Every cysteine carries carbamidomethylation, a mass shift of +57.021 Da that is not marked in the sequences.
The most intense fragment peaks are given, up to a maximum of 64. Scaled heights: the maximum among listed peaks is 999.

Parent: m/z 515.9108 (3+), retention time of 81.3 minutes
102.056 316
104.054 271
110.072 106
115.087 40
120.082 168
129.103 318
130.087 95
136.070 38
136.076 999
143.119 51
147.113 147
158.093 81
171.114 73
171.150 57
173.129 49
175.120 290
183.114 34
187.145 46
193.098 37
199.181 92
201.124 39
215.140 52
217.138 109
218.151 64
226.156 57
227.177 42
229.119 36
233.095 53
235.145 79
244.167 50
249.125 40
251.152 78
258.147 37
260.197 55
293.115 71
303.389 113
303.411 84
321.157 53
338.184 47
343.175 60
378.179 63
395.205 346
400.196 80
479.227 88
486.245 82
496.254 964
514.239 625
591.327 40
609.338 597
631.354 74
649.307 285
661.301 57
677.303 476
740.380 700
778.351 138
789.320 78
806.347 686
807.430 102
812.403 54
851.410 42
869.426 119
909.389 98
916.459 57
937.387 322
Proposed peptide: RDAGNYEMITGYR (high)
Chemical formula: C65H100N20O22S | Share of listed intensity explained: 76% | Backbone bonds with an ion: 10 of 12 | Source protein: Glutamate dehydrogenase, mitochondrial (Gdh, P54385) | Residues: 115-127 | Organism: Drosophila melanogaster | Order not shown by the fragments: R1-A3
Fragment annotation: {"imm. Y": 136.08, "y4": 496.25, "y6": 740.38, "b7": 806.35, "b5": 514.24, "y5": 609.34, "b6": 677.30, "y3": 395.21, "b8": 937.39, "imm. E": 102.06, "y1": 175.12, "a6": 649.31, "imm. M": 104.05, "a7": 778.35, "y7": 869.43, "a8": 909.39, "y4-NH3": 479.23, "a5": 486.25, "y1-NH3": 158.09, "b4": 400.20, "b7-NH3": 789.32, "int(YE)": 293.12, "y3-NH3": 378.18, "b3": 343.18, "y2-NH3": 321.16, "int(IT)": 215.14, "y2": 338.18, "int(IT-CO)": 187.15, "y7-H2O": 851.41, "y5-H2O": 591.33}

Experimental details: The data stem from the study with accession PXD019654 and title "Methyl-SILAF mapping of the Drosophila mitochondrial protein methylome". Organism: Drosophila melanogaster. The digestion used trypsin. The fragments were produced by HCD.